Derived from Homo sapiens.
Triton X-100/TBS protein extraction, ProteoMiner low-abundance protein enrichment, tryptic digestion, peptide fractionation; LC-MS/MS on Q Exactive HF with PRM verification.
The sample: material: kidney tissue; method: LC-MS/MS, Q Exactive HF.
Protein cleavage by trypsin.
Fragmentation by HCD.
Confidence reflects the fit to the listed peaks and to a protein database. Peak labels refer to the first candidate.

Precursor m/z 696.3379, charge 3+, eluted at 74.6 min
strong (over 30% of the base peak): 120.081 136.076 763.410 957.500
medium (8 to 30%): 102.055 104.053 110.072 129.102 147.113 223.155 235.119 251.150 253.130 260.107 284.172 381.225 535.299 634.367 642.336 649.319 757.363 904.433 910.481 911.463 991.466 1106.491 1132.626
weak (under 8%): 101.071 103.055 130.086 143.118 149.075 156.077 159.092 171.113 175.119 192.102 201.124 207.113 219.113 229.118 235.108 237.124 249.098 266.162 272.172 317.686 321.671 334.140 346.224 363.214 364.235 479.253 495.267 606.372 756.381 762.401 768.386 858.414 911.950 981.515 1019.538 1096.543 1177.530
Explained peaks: 147.113 = y1 +K, 284.172 = y2 +H, 381.225 = y3 +P, 495.267 = y4 +N, 642.336 = y5 +F, 321.671 = y5++, 757.363 = y6 +N(deam), 904.433 = y7 +F, 991.466 = y8 +S, 1106.491 = y9 +D, 1177.530 = y10 +A, 251.150 = b2 +HL, 364.235 = b3 +L, 535.299 = b5 +NG, 634.367 = b6 +V, 317.686 = b6++, 763.410 = b7 +E, 910.481 = b8 +F, 981.515 = b9 +A, 1096.543 = b10 +D, 129.102 = y1-H2O, 130.086 = y1-NH3, 266.162 = y2-H2O, 363.214 = y3-H2O, 346.224 = b3-H2O, 223.155 = a2, 606.372 = a6, 201.124 = int VE-CO, 207.113 = int SF-CO, 219.113 = int FA, 229.118 = int VE, 235.108 = int SF, 235.119 = int PH, 334.140 = int FAD, 102.055 = imm(E), 110.072 = imm(H), 120.081 = imm(F)
Best match: HLLNGVEFADSFN(deam)FNPHK
Reliability: 99%
Close rivals: n/a
Molecular formula: C96H135N25O28; Share of listed intensity explained: 70%; Cleavages seen: 15 of 17; From protein: Aromatic-L-amino-acid decarboxylase (DDC, P20711); Protein positions: 286-303; Taxon: Homo sapiens; Measured neutral mass: 2085.992 Da